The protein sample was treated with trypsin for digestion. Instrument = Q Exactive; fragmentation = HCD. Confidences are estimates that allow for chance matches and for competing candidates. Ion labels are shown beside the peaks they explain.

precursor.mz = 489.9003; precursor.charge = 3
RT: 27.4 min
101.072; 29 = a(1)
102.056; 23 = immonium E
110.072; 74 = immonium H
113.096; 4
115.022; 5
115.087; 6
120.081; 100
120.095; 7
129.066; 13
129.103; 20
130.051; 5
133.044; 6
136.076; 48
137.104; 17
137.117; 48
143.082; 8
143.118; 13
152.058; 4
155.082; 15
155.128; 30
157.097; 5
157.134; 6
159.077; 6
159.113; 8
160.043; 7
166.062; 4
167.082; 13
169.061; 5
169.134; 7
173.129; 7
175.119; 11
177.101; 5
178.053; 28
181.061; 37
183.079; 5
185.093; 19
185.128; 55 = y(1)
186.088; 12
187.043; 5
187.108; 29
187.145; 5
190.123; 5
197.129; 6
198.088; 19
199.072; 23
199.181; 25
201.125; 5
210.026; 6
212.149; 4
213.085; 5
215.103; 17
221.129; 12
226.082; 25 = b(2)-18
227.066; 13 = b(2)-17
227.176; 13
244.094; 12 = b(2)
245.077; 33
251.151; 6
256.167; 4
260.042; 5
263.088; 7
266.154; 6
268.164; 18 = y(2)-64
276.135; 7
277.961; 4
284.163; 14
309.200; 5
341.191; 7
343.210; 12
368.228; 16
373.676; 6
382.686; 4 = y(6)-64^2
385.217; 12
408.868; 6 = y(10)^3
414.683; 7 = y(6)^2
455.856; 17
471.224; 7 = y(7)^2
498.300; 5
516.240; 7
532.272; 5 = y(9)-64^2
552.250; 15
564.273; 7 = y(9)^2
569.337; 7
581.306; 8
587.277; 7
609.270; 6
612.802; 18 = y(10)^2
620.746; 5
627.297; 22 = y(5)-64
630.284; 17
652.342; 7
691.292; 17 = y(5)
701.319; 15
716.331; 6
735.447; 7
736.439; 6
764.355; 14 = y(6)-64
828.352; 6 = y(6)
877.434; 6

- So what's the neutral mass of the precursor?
  Take the m/z, subtract 1.00728, multiply what remains by 3, and you get 1466.679 Da.

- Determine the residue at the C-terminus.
  Arginine, R.

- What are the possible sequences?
  QDPSVLHTEEM(+15.99)R(+10.01)
Est. probability: 99%